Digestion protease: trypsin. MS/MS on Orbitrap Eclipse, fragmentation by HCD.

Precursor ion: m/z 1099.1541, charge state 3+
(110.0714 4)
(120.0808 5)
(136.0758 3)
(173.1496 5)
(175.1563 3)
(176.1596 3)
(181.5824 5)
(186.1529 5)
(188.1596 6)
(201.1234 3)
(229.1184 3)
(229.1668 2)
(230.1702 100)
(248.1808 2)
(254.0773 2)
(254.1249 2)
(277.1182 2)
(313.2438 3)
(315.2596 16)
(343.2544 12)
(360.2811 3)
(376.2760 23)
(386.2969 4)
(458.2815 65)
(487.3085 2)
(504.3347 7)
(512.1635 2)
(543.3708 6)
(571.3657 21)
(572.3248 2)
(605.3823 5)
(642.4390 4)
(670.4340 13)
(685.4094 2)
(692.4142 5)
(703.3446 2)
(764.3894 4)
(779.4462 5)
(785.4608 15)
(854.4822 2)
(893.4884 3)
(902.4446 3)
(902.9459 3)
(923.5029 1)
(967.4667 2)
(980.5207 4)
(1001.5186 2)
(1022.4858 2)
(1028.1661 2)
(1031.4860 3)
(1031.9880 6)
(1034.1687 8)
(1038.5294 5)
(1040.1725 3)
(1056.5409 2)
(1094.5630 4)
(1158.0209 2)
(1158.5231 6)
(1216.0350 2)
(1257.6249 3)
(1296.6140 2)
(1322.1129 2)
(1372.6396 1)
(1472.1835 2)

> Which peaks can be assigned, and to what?
376.2760 -> y1, 504.3347 -> y2, 605.3823 -> y3, 692.4142 -> y4, 779.4462 -> y5, 893.4884 -> y6, 980.5207 -> y7, 1094.5630 -> y8, 1257.6249 -> y9, 764.3894 -> y11^2, 902.4446 -> y13^2, 1031.4860 -> y15^2, 343.2544 -> b1, 458.2815 -> b2, 571.3657 -> b3, 670.4340 -> b4, 785.4608 -> b5, 487.3085 -> y2-NH3, 1022.4858 -> y15-H2O^2, 854.4822 -> b6-H3PO4, 315.2596 -> a1, 543.3708 -> a3, 642.4390 -> a4, 201.1234 -> internal DL-CO, 229.1184 -> internal DL, 277.1182 -> internal EF, 120.0808 -> immonium F, 136.0758 -> immonium Y, 230.1702 -> tag ion, 902.9459 -> y13^2 isotope, 1031.9880 -> y15^2 isotope

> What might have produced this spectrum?
[TMT6plex]-IDLVDS[Phospho]S[Phospho]DEEFENRYNSNSSTQK[TMT6plex]
Match probability: 0.98

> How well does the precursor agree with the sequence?
Error in ppm: +1.0 (calculated m/z 1099.1530).